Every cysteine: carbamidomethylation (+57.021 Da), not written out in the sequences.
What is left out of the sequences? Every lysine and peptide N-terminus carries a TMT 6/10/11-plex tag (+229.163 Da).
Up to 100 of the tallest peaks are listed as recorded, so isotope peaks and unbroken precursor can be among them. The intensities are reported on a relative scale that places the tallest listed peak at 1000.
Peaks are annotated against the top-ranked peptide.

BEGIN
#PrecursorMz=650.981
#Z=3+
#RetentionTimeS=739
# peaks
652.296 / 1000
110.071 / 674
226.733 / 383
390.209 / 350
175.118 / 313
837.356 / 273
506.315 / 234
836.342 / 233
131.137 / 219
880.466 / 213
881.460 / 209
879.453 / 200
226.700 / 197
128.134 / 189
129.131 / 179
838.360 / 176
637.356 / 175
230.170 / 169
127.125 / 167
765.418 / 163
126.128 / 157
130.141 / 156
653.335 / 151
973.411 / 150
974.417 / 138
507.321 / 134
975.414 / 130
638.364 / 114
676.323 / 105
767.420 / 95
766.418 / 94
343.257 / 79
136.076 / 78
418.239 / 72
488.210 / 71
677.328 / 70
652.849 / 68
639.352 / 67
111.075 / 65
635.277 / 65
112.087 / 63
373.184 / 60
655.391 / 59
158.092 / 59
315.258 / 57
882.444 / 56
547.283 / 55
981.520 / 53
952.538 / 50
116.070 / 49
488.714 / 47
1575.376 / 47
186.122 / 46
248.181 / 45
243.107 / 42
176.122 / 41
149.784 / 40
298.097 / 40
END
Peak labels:
110.07,H immonium
175.12,y(1)
506.32,b(2)
131.14,tag reporter
880.47,b(5) isotope
881.46,b(5) 2nd isotope
879.45,b(5)
128.13,tag reporter
129.13,tag reporter
637.36,b(3)
230.17,whole tag
127.13,tag reporter
765.42,b(4)
126.13,tag reporter
130.14,tag reporter
973.41,y(8)
974.42,y(8) isotope
507.32,b(2) isotope
975.41,y(8) 2nd isotope
638.36,b(3) isotope
676.32,y(6)
766.42,b(4) isotope
136.08,Y immonium
418.24,y(4)
677.33,y(6) isotope
111.08,H immonium isotope
112.09,R-NH3 immonium
158.09,y(1)-NH3
315.26,a(1)
547.28,y(5)
243.11,internal QN
176.12,y(1) isotope
298.10,internal HC
Best candidate: LYMQNVHCEETAAR
Match probability: 0.99
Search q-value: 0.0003
Neutral mass: 1949.921 Da
Order not fixed by the main ion series: L1-Y2, H7-C8, T11-A13

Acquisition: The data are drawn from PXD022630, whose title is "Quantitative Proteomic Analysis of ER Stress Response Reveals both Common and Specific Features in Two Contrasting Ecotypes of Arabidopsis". Sample from Arabidopsis thaliana. The study compares the proteome response to endoplasmic reticulum stress, induced by tunicamycin, in seedlings of two Arabidopsis ecotypes (Col and Ler) differing in stress sensitivity, with a bzip28 bzip60 double mutant in the Col background as a further control. Untreated and treated seedlings were analysed in three biological replicates using TMT isobaric labelling, so each run holds a mix of conditions. Recorded for this sample: material: whole seedlings. Enzyme used for proteolysis: trypsin. Mass spectrometer: Q Exactive. Fragmentation method: HCD.